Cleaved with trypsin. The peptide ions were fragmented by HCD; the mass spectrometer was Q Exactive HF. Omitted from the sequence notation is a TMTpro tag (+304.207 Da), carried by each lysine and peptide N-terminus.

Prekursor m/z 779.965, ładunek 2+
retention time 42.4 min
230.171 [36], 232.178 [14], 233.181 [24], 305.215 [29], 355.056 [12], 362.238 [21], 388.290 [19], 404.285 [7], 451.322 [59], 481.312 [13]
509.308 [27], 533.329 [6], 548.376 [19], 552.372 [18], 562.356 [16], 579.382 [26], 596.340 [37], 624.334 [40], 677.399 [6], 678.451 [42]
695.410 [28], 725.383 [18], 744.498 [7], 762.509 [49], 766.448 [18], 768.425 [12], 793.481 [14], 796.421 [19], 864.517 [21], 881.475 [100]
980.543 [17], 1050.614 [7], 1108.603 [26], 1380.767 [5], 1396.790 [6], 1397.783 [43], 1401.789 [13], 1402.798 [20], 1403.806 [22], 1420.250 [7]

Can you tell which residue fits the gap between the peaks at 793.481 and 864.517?
The observed gap, 71.036, agrees with the residue mass of alanine (A), 71.037.

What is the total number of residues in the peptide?
Peptide length = 9 residues.

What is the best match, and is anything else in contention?
* GFSVADVQK - firm, 99%

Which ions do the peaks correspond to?
305.215 whole tag | 362.238 b1 | 451.322 y1 | 481.312 a2 | 509.308 b2 | 562.356 y2-NH3 | 579.382 y2 | 596.340 b3 | 677.399 b4-H2O | 678.451 y3 | 695.410 b4 | 766.448 b5 | 793.481 y4 | 864.517 y5 | 881.475 b6 | 980.543 b7 | 1050.614 y7 | 1108.603 b8
Probable co-eluting peptide: GFDTAPLTK/2 at m/z 779.47, with 552.372 y2 | 624.334 b3 | 725.383 b4 | 762.509 y4 | 796.421 b5